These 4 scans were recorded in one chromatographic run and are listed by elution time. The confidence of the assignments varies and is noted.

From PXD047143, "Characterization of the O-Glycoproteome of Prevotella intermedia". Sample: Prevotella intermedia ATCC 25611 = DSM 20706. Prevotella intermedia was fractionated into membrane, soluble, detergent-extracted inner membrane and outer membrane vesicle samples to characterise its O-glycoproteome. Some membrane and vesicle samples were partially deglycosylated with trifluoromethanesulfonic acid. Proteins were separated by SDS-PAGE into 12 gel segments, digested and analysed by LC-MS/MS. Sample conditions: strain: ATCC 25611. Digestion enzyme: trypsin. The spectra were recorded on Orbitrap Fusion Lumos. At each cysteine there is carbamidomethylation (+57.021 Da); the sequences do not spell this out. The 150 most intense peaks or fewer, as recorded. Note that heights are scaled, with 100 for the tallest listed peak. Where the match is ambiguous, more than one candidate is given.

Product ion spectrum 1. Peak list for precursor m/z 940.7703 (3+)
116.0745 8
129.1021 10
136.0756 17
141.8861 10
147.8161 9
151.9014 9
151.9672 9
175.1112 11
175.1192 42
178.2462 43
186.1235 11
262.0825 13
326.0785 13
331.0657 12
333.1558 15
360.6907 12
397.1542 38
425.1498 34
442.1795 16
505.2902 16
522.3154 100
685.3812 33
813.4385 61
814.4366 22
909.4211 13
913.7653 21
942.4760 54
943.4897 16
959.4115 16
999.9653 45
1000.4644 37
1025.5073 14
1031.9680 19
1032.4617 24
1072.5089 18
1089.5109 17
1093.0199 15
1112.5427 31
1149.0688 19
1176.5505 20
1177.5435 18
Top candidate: MMNVIGKPIDGMEDLSM[Oxidation]EGAYPIHR
Estimated probability: 80%
Other contenders: anything else - 20%
Peak labels: y(1) (175.1192), y(4) (522.3154), y(5) (685.3812), y(7) (813.4385), y(8) (942.4760), y(9) (1089.5109), y(10) (1176.5505), y(4)-NH3 (505.2902), y(10)-CH4SO (1112.5427), int GK (186.1235), immonium Y (136.0756), y(7) isotope (814.4366)

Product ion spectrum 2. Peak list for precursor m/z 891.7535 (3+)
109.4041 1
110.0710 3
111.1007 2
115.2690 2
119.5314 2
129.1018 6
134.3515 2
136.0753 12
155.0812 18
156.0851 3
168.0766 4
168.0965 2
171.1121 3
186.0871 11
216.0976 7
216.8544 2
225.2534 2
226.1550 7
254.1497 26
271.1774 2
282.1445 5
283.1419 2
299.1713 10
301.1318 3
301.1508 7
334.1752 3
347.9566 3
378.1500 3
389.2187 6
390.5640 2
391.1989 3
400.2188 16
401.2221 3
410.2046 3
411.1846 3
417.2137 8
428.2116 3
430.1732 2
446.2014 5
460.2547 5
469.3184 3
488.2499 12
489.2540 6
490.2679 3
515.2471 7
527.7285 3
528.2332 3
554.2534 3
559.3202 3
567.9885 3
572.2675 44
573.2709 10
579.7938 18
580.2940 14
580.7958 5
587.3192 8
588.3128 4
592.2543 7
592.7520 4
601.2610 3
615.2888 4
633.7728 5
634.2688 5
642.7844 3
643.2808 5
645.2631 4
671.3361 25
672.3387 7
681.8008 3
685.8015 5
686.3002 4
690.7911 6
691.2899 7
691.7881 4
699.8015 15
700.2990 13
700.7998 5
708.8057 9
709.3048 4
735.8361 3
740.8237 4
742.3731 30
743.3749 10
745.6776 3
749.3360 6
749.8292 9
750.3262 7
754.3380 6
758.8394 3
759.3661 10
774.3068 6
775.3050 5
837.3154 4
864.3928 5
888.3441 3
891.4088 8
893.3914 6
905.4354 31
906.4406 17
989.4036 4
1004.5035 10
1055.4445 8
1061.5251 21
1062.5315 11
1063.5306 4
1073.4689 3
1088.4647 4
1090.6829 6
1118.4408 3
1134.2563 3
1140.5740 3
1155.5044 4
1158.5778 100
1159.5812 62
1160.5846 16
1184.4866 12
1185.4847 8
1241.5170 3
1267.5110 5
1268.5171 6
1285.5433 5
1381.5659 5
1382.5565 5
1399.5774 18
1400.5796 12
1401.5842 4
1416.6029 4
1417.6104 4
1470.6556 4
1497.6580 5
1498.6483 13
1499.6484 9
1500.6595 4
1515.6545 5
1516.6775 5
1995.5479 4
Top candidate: [Gln->pyro-Glu]-QGIETNEHYETNVPGVYAVGDVNGK
Estimated probability: 90%
Peak labels: y(12)++ (588.3128), b(3) (282.1445), b(4) (411.1846), b(9) (1055.4445), b(9)++ (528.2332), b(10) (1184.4866), b(11) (1285.5433), b(11)++ (643.2808), b(12) (1399.5774), b(13) (1498.6483), b(13)++ (749.8292), y(1)-H2O (129.1018), y(3)-NH3 (301.1508), y(4)-NH3 (400.2188), y(5)-NH3 (515.2471), y(6)-NH3 (572.2675), y(7)-NH3 (671.3361), y(8)-NH3 (742.3731), y(9)-NH3 (905.4354), y(10)-NH3 (1004.5035), y(11)-NH3 (1061.5251), y(12)-NH3 (1158.5778), y(12)-NH3++ (579.7938), b(11)-H2O (1267.5110), b(11)-NH3 (1268.5171), b(12)-H2O (1381.5659), b(12)-NH3 (1382.5565), b(12)-H2O++ (691.2899), b(13)-H2O++ (740.8237), a(3) (254.1497), a(13) (1470.6556), int PG (155.0812), int GI (171.1121), int TN (216.0976), int HY (301.1318), int VYA (334.1752), int GVYA (391.1989), int PGVY (417.2137), int EHY (430.1732), int PGVYA (488.2499), int PGVYAV (587.3192), immonium H (110.0710), immonium Y (136.0753), int PG isotope (156.0851), y(4)-NH3 isotope (401.2221), int PGVYA isotope (489.2540), y(6)-NH3 isotope (573.2709), y(12)-NH3++ isotope (580.2940), y(12)-NH3++ 2nd isotope (580.7958), y(7)-NH3 isotope (672.3387), b(12)-H2O++ isotope (691.7881), y(8)-NH3 isotope (743.3749), b(13)++ isotope (750.3262), y(9)-NH3 isotope (906.4406), y(11)-NH3 isotope (1062.5315), y(11)-NH3 2nd isotope (1063.5306), y(12)-NH3 isotope (1159.5812), y(12)-NH3 2nd isotope (1160.5846), b(10) isotope (1185.4847), b(12) isotope (1400.5796), b(12) 2nd isotope (1401.5842), b(13) isotope (1499.6484), b(13) 2nd isotope (1500.6595)

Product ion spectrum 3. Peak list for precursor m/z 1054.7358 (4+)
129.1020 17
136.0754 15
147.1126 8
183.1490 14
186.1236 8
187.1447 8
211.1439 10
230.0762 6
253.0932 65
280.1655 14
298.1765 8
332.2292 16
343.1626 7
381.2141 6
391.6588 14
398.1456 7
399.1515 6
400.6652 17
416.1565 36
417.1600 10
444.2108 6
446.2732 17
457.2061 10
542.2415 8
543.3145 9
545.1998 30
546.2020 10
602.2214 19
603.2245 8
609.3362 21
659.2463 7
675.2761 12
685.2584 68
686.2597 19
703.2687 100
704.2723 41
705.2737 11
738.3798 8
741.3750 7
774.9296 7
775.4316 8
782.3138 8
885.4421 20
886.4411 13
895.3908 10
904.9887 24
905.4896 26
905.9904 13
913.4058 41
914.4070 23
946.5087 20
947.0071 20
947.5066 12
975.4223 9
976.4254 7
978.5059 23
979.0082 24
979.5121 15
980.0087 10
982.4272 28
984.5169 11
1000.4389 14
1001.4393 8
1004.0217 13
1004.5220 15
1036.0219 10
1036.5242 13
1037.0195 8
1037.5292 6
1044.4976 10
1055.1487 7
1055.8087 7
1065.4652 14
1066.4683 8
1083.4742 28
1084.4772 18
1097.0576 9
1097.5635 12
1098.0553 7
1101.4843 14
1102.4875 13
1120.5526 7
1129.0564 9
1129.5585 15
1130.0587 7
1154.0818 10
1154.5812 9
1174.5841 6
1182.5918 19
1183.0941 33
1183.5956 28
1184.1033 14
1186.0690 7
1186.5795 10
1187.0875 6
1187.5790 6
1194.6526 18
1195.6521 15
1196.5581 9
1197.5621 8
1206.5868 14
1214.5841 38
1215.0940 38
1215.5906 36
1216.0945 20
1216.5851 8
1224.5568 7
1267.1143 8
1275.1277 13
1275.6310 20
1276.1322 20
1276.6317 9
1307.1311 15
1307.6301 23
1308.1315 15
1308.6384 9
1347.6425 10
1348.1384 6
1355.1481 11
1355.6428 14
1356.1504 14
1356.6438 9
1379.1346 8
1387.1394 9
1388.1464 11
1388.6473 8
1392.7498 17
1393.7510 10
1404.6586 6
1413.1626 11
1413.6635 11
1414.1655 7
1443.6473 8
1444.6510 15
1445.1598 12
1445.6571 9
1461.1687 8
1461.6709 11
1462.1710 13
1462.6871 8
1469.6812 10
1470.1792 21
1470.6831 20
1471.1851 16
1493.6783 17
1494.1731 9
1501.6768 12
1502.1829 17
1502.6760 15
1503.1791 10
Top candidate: DHYEGTPLSTLNDCGQGNWDM[Oxidation]PYRPTPLVFEYNGKK
Estimated probability: 99%
Peak labels: y(1) (147.1126), y(3) (332.2292), y(4) (446.2732), y(5) (609.3362), y(6) (738.3798), y(7) (885.4421), y(8) (984.5169), y(10) (1194.6526), y(12) (1392.7498), y(13)++ (774.9296), y(15)++ (904.9887), y(16)++ (978.5059), y(17)++ (1036.0219), y(18)++ (1129.0564), y(19)++ (1186.0690), y(22)++ (1307.1311), y(23)++ (1387.1394), y(24)++ (1444.6510), y(25)++ (1501.6768), b(2) (253.0932), b(3) (416.1565), b(4) (545.1998), b(5) (602.2214), b(6) (703.2687), b(7)++ (400.6652), b(8) (913.4058), b(8)++ (457.2061), b(9) (1000.4389), b(10) (1101.4843), b(13) (1443.6473), y(1)-H2O (129.1020), y(16)-CH4SO++ (946.5087), y(17)-CH4SO++ (1004.0217), y(18)-CH4SO++ (1097.0576), y(19)-CH4SO++ (1154.0818), y(22)-CH4SO++ (1275.1277), y(23)-CH4SO++ (1355.1481), y(25)-CH4SO++ (1469.6812), b(3)-H2O (398.1456), b(6)-H2O (685.2584), b(7)-H2O (782.3138), b(7)-H2O++ (391.6588), b(8)-H2O (895.3908), b(9)-H2O (982.4272), b(10)-H2O (1083.4742), b(10)-H2O++ (542.2415), b(11)-H2O (1196.5581), a(6) (675.2761), int PL-CO (183.1490), int GK (186.1236), int PL (211.1439), int ND (230.0762), int PLS-H2O (280.1655), int PLS (298.1765), int LND (343.1626), int TLND (444.2108), int WDM[Oxidation]P (546.2020), immonium Y (136.0754), b(3) isotope (417.1600), b(5) isotope (603.2245), b(6)-H2O isotope (686.2597), b(6) isotope (704.2723), b(6) 2nd isotope (705.2737), y(13)++ isotope (775.4316), y(7) isotope (886.4411), y(15)++ isotope (905.4896), y(15)++ 2nd isotope (905.9904), b(8) isotope (914.4070), y(16)-CH4SO++ isotope (947.0071), y(16)-CH4SO++ 2nd isotope (947.5066), y(16)++ isotope (979.0082), y(16)++ 2nd isotope (979.5121), y(16)++ 3rd isotope (980.0087), b(9) isotope (1001.4393), y(17)-CH4SO++ isotope (1004.5220), y(17)++ isotope (1036.5242), y(17)++ 2nd isotope (1037.0195), y(17)++ 3rd isotope (1037.5292), b(10)-H2O isotope (1084.4772), y(18)-CH4SO++ isotope (1097.5635), b(10) isotope (1102.4875), y(18)++ isotope (1129.5585), y(18)++ 2nd isotope (1130.0587), y(19)-CH4SO++ isotope (1154.5812), y(19)++ isotope (1186.5795), y(19)++ 2nd isotope (1187.0875), y(19)++ 3rd isotope (1187.5790), y(10) isotope (1195.6521), b(11)-H2O isotope (1197.5621), y(22)-CH4SO++ isotope (1275.6310), y(22)-CH4SO++ 2nd isotope (1276.1322), y(22)-CH4SO++ 3rd isotope (1276.6317), y(22)++ isotope (1307.6301), y(22)++ 2nd isotope (1308.1315), y(22)++ 3rd isotope (1308.6384), y(23)-CH4SO++ isotope (1355.6428), y(23)-CH4SO++ 2nd isotope (1356.1504), y(23)-CH4SO++ 3rd isotope (1356.6438), y(12) isotope (1393.7510), y(24)++ isotope (1445.1598), y(24)++ 2nd isotope (1445.6571), y(25)-CH4SO++ isotope (1470.1792), y(25)-CH4SO++ 2nd isotope (1470.6831), y(25)-CH4SO++ 3rd isotope (1471.1851), y(25)++ isotope (1502.1829), y(25)++ 2nd isotope (1502.6760), y(25)++ 3rd isotope (1503.1791)

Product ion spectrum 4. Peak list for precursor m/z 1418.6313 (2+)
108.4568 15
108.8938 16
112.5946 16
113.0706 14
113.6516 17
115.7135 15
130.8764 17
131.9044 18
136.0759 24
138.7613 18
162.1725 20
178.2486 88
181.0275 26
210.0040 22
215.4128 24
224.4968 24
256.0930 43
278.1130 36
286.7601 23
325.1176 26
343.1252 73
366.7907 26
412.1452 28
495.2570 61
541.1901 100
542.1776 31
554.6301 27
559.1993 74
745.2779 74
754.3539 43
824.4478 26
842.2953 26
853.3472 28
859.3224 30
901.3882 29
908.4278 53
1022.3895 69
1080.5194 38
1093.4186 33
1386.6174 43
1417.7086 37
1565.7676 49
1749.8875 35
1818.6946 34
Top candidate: DNSNEWNYALDKELTAAM[Oxidation]MQNYAK
Estimated probability: 60%
Other contenders: anything else - 40%
Peak labels: y(4) (495.2570), y(6) (754.3539), y(7) (901.3882), y(12) (1386.6174), y(8)-CH4SO (908.4278), y(10)-CH4SO (1080.5194), y(14)-CH4SO (1565.7676), y(16)-CH4SO (1749.8875), b(5)-H2O (542.1776), b(7)-H2O (842.2953), immonium Y (136.0759)